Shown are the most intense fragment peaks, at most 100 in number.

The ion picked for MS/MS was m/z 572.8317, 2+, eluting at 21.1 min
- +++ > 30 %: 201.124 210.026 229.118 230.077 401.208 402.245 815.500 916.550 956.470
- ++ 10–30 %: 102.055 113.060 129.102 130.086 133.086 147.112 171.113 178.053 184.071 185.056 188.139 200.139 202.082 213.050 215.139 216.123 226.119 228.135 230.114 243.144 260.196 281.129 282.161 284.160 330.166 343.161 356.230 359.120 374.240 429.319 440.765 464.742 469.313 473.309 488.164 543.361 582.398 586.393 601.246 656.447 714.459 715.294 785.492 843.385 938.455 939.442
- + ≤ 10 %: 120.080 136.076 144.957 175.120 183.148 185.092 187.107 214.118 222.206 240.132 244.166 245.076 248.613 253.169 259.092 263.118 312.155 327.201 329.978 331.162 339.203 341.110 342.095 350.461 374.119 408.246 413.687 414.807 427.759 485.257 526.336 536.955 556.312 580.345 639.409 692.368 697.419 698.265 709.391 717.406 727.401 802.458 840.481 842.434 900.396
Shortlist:
* DLTTQIVNIK (high, 99%)
Mods: none; Formula: C50H89N13O17; Monoisotopic mass: 1143.6499 Da; Source protein: Cilia- and flagella-associated protein 100 (CFAP100, Q494V2); Residues: 234-243; Organism: Homo sapiens; Observed mass: 1143.649 Da; Residues whose order the peaks leave open: D1-L2
Ion assignments:
129.102	y1-H2O
130.086	y1-NH3
147.112	y1
201.124	a2
229.118	b2
260.196	y2
312.155	b3-H2O
327.201	IVN internal
330.166	b3
331.162	TTQ internal
356.230	y3-H2O
374.240	y3
473.309	y4
586.393	y5
697.419	y6-NH3
714.459	y6
815.500	y7
916.550	y8

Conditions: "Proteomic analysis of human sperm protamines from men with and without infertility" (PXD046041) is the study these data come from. The sample originates from Homo sapiens. Experimental condition: material: sperm; extract: acid-extracted protamines, gel bands of protamine 1 and 2. Proteolytic enzyme: trypsin. These spectra were measured on Orbitrap Fusion Lumos.